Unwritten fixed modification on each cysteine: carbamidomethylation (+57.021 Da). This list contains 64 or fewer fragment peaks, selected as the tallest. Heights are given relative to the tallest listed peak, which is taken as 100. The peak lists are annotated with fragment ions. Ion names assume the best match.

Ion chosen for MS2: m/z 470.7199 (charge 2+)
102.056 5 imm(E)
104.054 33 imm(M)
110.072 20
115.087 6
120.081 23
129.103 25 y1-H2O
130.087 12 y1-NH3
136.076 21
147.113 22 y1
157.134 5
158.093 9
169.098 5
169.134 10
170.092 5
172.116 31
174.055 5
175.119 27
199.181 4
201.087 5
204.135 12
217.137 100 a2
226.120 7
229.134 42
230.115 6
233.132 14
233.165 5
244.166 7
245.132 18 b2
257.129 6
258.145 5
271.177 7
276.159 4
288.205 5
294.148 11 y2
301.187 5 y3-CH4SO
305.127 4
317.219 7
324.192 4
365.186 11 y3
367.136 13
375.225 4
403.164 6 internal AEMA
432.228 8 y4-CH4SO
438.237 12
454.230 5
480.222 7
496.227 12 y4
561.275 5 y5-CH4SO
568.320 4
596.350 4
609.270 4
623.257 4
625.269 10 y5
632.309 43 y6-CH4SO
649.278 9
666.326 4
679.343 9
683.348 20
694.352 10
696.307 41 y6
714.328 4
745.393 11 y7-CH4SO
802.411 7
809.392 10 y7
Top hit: MLAEMAM[+15.9949]K
Certainty: 98%
Modifications: oxidation on M7 | Calculated mass: 939.4228 Da | Intensity explained: 47% | Source protein: Medium-chain specific acyl-CoA dehydrogenase, mitochondrial (ACADM, P11310) | Protein's organism: Homo sapiens | Measured neutral mass: 939.425 Da | Termini: one end was not made by the enzyme | Residues the ladder does not order: none

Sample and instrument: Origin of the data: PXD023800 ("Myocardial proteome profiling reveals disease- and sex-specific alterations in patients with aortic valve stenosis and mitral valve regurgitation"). Species of origin: Homo sapiens. Left ventricular myocardial biopsies from patients with aortic valve stenosis, mitral valve regurgitation and healthy donor hearts were profiled by label-free proteomics to find disease- and sex-specific protein changes. Individual samples were measured on an Orbitrap Fusion, and a pooled reference peptide mix from all groups was measured on a Q Exactive HF-X. Sample details: run type: pooled QC; method: Q Exactive HF-X, label-free data-dependent acquisition, unfractionated. Digestion of the proteins employed trypsin. The technique used to fragment the peptides was HCD.